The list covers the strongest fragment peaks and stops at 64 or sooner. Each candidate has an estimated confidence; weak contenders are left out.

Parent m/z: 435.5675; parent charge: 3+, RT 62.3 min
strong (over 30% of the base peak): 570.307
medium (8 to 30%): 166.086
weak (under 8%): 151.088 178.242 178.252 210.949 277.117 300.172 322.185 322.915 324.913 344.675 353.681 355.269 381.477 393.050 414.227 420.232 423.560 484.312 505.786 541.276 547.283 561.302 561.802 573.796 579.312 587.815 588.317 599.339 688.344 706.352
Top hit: KILEDPKWEF
How sure: 0.99
Modified residues: none
Theoretical neutral mass: 1303.6812 Da
Precursor error: -0.4 ppm
Explained intensity: 80%
Protein: Proto-oncogene tyrosine-protein kinase receptor Ret (RET, P07949)
Protein positions: 710-719
Observed mass: 1303.681 Da
Labelled peaks: 166.09 is y1, 277.12 is y2-H2O, 300.17 is b5^2, 344.68 is y5-H2O^2, 353.68 is y5^2, 355.27 is b3, 484.31 is b4, 505.79 is b8^2, 541.28 is internal PKWE, 561.30 is b9-H2O^2, 561.80 is b9-H2O^2 13C, 570.31 is b9^2, 599.34 is b5, 688.34 is y5-H2O, 706.35 is y5

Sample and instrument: The sample originates from Homo sapiens. Which protease was used? None; the peptides were measured undigested. The method of fragmentation was CID.